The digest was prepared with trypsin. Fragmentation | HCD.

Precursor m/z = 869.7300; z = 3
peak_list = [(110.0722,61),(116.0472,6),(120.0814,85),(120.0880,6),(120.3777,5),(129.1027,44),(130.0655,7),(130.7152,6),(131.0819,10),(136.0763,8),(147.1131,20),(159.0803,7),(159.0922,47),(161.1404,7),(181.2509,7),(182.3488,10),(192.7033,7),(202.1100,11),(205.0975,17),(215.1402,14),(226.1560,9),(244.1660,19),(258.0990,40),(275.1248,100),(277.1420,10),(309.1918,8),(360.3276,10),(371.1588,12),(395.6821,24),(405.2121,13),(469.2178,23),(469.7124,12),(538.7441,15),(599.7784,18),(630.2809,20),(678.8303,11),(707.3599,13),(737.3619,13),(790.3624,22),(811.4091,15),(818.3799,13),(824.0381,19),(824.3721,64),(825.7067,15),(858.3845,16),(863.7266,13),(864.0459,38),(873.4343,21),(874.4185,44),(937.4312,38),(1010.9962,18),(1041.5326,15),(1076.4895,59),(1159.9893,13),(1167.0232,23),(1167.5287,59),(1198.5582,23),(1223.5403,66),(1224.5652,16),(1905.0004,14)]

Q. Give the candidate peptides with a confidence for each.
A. HHNSSLNFFNWFSDHNFAGSNK
Estimated confidence: 90%

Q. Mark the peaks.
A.
110.0722,imm H
120.0814,imm F
129.1027,y1-H2O
131.0819,y2(2+)
147.1131,y1
159.0922,imm W
275.1248,b2
371.1588,b3-H2O
395.6821,b7(2+)
405.2121,y4
469.2178,b8(2+)
538.7441,y10(2+)
599.7784,b10(2+)
737.3619,y7
790.3624,b7
824.0381,y21(3+)
858.3845,b14-H2O(2+)
863.7266,precursor-H2O(3+)
864.0459,precursor-NH3(3+)
874.4185,y8
937.4312,b8
1076.4895,y10
1167.0232,y20(2+)
1167.5287,y20(2+) iso1
1198.5582,b10
1223.5403,y11